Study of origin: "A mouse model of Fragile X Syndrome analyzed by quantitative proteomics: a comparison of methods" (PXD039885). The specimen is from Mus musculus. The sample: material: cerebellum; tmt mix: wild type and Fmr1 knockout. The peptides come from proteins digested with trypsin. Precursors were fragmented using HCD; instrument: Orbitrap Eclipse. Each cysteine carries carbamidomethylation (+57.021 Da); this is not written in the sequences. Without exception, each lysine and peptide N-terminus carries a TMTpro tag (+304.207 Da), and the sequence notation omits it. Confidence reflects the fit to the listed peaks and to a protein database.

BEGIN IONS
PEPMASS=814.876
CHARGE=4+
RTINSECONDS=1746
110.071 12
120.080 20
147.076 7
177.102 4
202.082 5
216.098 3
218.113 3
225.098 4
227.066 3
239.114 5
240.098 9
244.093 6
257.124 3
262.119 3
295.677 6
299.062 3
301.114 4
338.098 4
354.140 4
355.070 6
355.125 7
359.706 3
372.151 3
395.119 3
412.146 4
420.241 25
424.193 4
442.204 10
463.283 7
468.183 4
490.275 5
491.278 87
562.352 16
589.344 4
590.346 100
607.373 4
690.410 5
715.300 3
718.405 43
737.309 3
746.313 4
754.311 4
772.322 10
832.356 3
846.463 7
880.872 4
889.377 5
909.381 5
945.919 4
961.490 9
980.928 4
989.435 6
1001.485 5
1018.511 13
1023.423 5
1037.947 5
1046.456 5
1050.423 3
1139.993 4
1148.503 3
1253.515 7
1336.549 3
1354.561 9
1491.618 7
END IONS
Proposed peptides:
#1 DAVQQDGFNSLNTAHTTENHGTGN[Deamidated]HSAQ (95%)
Monoisotopic mass: 3255.4738 Da | Intensity explained: 87% | Bond coverage: 22 of 27 | Organism: Mus musculus | Neutral mass: 3255.475 Da | Stretches of unproven order: T13-A14, T17-E18, T22-N24, H25-S26
Assigned peaks: 110.071 H immonium, 120.080 F immonium, 147.076 y1, 202.082 int. NS, 216.098 int. NT, 218.113 y2, 225.098 int. HS, 239.114 int. HT, 244.093 int. QD, 257.124 int. QQ, 262.119 int. FN, 301.114 int. QDG, 372.151 int. QQD, 420.241 b1, 424.193 y4-H2O, 442.204 y4, 463.283 a2, 491.278 b2, 562.352 a3, 590.346 b3, 690.410 a4, 715.300 y7, 718.405 b4, 737.309 y14-H2O++, 746.313 y14++, 754.311 y8-H2O, 772.322 y8, 832.356 y16++, 846.463 b5, 880.872 y17-NH3++, 889.377 y17++, 909.381 y9, 945.919 y18++, 961.490 b6, 980.928 y19-NH3++, 989.435 y19++, 1001.485 b7-NH3, 1018.511 b7, 1023.423 y10, 1037.947 y20-NH3++, 1046.456 y20++, 1139.993 y22-NH3++, 1148.503 y22++, 1253.515 y12, 1336.549 y13-H2O, 1354.561 y13, 1491.618 y14